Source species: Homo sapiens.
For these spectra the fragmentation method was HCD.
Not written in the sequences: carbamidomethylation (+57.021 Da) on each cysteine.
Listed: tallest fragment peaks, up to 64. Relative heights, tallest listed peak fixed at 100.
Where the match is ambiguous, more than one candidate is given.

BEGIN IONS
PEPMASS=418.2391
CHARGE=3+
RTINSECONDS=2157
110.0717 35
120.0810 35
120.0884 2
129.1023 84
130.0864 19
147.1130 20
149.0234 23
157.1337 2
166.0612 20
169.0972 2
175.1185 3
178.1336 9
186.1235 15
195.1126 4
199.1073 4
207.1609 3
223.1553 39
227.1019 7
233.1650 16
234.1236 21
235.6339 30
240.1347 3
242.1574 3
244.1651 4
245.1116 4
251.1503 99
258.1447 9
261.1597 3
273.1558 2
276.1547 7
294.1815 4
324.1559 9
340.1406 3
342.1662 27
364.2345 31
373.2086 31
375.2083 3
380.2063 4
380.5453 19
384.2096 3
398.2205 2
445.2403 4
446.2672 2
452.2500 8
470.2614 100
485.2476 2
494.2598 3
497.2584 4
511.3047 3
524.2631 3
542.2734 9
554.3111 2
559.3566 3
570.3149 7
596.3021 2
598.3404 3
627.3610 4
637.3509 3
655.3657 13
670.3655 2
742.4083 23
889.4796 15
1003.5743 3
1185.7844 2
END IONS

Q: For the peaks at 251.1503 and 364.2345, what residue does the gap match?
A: Delta = 113.0842; match: leucine or isoleucine (L/I) (residue mass 113.0841).

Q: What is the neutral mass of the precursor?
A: Neutral mass: 1251.695 Da; formula: (m/z − 1.00728) × 3.

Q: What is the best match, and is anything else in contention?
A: LHIFSGKPPEK - firm

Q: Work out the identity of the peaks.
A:
mz,ion
110.0717,imm(H)
120.0810,imm(F)
129.1023,y_1-H2O
130.0864,y_1-NH3
147.1130,y_1
186.1235,internal-GK
195.1126,internal-PP
199.1073,internal-PE-CO
223.1553,a_2
227.1019,internal-PE
233.1650,internal-IF-CO
235.6339,y_4++
251.1503,b_2
258.1447,y_2-H2O
261.1597,internal-IF
273.1558,internal-SGK
276.1547,y_2
324.1559,internal-PPE
364.2345,b_3
373.2086,y_3
380.5453,y_10+++
398.2205,internal-HIF
445.2403,y_8++
452.2500,y_4-H2O
470.2614,y_4
485.2476,internal-HIFS
511.3047,b_4
570.3149,y_10++
598.3404,b_5
637.3509,b_6-H2O
742.4083,y_7
889.4796,y_8